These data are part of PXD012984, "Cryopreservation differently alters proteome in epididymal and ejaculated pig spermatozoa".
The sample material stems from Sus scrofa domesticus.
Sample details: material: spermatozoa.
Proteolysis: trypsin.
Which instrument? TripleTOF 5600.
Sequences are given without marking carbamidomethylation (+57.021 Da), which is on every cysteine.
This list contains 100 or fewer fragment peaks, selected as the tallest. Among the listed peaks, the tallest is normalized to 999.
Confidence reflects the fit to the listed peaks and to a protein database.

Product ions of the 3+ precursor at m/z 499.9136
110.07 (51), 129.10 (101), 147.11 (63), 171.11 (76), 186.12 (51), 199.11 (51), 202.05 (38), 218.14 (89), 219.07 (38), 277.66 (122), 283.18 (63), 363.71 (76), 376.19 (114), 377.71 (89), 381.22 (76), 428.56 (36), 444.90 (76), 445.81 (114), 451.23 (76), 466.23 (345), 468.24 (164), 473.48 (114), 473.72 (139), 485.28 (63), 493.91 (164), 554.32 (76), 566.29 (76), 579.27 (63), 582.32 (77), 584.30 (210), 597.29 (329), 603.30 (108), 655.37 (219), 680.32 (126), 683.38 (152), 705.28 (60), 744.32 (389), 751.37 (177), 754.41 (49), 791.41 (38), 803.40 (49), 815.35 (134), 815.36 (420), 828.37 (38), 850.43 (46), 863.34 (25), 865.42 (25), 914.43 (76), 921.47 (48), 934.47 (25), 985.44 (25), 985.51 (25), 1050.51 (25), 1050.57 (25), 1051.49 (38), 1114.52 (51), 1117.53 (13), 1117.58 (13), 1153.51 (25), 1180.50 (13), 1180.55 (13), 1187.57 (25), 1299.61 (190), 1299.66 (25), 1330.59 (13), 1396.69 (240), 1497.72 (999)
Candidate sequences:
#1 TPGKEAVAM[+15.9949]ESYAK (prob. 0.99)
Modified residues: oxidation on M9 | Elemental formula: C64H104N16O23S | Calculated monoisotopic mass: 1496.7181 Da | Intensity explained: 67% | Cleavages seen: 10 of 13
Labelled peaks: 129.10 = y1-H2O, 147.11 = y1, 171.11 = a2, 199.11 = b2, 283.18 = int. PGK, 377.71 = b8 2+, 381.22 = y3, 451.23 = b9 2+, 466.23 = y13 3+, 468.24 = y4, 493.91 = prec-H2O 3+, 566.29 = b6-H2O, 579.27 = y5-H2O, 584.30 = b6, 597.29 = y5, 683.38 = b7, 744.32 = y6, 751.37 = y7-CH4SO, 754.41 = b8, 815.36 = y7, 850.43 = y8-CH4SO, 914.43 = y8, 921.47 = y9-CH4SO, 1050.51 = y10-CH4SO, 1114.52 = y10, 1117.53 = b11, 1299.61 = y12, 1396.69 = y13, 1497.72 = prec